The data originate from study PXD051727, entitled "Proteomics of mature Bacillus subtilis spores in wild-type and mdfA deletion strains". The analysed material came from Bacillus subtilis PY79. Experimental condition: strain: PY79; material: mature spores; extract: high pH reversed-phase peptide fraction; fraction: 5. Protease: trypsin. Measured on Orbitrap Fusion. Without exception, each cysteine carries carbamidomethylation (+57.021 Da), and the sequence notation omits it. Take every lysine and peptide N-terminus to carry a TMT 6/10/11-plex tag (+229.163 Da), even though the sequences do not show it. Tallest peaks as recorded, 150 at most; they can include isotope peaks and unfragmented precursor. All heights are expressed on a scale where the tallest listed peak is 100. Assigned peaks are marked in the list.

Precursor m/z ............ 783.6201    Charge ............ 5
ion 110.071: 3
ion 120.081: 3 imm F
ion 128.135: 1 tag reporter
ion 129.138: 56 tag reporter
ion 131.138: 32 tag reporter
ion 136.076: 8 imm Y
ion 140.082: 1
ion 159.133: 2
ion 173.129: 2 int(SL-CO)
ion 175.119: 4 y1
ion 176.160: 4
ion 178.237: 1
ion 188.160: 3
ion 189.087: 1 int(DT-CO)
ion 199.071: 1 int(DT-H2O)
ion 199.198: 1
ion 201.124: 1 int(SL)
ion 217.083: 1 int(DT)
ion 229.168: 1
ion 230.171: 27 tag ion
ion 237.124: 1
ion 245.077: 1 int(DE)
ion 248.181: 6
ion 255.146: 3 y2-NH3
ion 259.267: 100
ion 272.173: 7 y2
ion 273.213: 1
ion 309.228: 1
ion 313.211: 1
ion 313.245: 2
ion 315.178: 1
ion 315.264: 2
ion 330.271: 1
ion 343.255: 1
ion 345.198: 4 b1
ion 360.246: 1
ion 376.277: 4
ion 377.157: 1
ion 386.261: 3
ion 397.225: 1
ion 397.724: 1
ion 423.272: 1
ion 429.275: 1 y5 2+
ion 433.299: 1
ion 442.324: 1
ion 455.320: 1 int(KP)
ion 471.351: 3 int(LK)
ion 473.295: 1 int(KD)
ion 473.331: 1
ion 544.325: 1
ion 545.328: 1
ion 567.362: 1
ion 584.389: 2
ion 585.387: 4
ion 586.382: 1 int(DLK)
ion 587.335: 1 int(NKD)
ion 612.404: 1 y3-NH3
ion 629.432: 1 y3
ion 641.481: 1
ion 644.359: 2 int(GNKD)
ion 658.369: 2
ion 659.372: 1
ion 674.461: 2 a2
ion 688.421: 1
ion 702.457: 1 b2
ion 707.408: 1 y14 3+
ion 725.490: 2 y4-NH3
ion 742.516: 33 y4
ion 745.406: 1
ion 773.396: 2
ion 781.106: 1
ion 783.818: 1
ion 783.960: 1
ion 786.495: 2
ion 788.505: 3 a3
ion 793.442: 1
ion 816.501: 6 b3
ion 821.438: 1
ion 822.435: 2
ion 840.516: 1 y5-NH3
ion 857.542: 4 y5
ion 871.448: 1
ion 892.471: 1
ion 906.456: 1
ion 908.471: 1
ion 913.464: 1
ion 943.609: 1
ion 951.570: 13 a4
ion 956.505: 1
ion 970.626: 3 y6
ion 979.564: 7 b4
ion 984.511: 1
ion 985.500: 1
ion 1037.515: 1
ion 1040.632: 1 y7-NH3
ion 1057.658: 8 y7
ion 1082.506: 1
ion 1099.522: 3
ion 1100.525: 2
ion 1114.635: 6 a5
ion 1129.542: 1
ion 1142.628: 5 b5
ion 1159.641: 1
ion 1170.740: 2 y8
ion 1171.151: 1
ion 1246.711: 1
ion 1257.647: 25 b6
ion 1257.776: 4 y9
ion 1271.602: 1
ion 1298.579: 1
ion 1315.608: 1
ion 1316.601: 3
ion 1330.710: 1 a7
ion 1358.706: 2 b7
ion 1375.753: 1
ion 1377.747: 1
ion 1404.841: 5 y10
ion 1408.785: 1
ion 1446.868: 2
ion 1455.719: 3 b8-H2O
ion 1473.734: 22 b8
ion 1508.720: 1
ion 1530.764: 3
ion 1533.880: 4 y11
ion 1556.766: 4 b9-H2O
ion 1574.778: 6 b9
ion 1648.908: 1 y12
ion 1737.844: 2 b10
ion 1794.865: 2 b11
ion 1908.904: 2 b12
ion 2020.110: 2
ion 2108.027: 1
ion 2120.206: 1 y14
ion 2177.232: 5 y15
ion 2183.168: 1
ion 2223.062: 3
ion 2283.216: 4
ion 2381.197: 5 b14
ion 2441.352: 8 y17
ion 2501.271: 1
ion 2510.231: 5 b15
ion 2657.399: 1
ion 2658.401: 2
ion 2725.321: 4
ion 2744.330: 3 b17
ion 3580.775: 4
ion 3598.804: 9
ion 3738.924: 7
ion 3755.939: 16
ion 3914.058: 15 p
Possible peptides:
* DKNYYDTDTYGNKDEFSLSLDLKPR, probability 99%
Modifications: only the fixed ones | Formula: C164[13C]16H277N37[15N]4O55 | Calculated monoisotopic mass: 3913.0557 Da | Mass error: +2.2 ppm | Protein: Uncharacterized protein YvnB (yvnB, O34986) | Protein positions: 1178-1202 | Residues the ladder does not order: none